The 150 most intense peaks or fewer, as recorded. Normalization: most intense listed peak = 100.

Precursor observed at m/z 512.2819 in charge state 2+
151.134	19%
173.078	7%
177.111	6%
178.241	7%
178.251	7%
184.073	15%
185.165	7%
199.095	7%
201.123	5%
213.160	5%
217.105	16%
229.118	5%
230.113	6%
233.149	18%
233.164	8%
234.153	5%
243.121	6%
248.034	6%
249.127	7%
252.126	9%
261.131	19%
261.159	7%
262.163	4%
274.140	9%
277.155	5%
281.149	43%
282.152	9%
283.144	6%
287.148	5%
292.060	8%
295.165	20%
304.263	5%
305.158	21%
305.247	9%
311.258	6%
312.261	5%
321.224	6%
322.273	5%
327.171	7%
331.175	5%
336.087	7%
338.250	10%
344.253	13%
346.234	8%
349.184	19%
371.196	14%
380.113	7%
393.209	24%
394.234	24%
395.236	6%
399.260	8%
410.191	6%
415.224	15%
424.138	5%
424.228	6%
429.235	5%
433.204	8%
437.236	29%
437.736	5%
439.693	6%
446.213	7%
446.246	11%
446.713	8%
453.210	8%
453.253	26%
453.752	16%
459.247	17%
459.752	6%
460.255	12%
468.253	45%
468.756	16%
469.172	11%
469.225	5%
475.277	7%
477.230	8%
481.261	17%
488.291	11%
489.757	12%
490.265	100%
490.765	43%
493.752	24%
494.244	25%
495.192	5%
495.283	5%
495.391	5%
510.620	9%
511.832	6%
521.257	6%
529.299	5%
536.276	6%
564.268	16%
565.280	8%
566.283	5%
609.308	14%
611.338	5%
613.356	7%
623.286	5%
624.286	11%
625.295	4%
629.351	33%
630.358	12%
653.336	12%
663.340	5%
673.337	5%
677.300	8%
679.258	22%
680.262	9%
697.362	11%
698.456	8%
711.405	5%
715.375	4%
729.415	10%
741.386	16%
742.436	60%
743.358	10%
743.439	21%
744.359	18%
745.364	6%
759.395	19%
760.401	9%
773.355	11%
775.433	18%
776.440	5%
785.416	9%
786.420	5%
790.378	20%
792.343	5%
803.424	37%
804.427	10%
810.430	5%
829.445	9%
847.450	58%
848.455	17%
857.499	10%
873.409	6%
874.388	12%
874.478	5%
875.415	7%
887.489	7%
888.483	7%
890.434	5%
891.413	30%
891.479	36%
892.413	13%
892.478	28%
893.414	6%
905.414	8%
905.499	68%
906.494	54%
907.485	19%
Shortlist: {"VLFQSSLMV": "moderate"}
Assigned peaks: y2 (249.127); y5 (536.276); b2 (213.160); b4 (488.291); b7 (775.433); a2 (185.165); b7 isotope (776.440)

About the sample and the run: Origin (species): Homo sapiens. Experimental condition: material: CD34-enriched hematopoietic progenitor cells from mobilized blood; clinical group: benign (no hematological malignancy); extract: HLA class I peptides (W6/32 immunoaffinity); method: nano-LC-MS/MS, Orbitrap Fusion Lumos, CID, positive. Protease treatment was omitted before the peptides were measured. Peptide fragmentation: CID.